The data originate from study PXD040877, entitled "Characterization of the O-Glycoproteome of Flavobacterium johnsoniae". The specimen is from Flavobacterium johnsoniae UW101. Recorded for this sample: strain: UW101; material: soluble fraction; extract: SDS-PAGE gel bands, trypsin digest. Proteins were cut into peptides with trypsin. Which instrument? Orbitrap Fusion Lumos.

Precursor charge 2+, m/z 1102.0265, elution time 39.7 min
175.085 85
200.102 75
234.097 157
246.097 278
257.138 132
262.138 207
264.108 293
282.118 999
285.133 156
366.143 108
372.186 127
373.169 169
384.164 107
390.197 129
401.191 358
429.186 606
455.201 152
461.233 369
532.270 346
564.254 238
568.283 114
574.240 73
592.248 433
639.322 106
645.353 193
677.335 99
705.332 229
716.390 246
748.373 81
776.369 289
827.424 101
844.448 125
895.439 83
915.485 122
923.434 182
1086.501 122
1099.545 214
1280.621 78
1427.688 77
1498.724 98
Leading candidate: GSHFYLAFYW(+15.99)AQALAAQDK - good
Calculated monoisotopic mass: 2202.0534 Da | Error: -6.8 ppm | Explained intensity: 88% | Bonds covered: 15 of 18 | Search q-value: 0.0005 | Protein: Isocitrate dehydrogenase [NADP] (Fjoh_2181, A5FHV4) | Location: 657-675 | Protein's organism: Flavobacterium johnsoniae | Precursor neutral mass: 2202.038 Da
Labelled peaks: 262.138 -> y2 | 390.197 -> y3 | 461.233 -> y4 | 532.270 -> y5 | 645.353 -> y6 | 716.390 -> y7 | 844.448 -> y8 | 915.485 -> y9 | 1280.621 -> y11 | 1427.688 -> y12 | 1498.724 -> y13 | 282.118 -> b3 | 429.186 -> b4 | 592.248 -> b5 | 705.332 -> b6 | 776.369 -> b7 | 923.434 -> b8 | 1086.501 -> b9 | 372.186 -> y3-H2O | 373.169 -> y3-NH3 | 827.424 -> y8-NH3 | 1099.545 -> y10-H2O | 264.108 -> b3-H2O | 574.240 -> b5-H2O | 401.191 -> a4 | 564.254 -> a5 | 677.335 -> a6 | 748.373 -> a7 | 895.439 -> a8 | 200.102 -> int AQ | 257.138 -> int HF-CO | 285.133 -> int HF | 366.143 -> int YW(+15.99)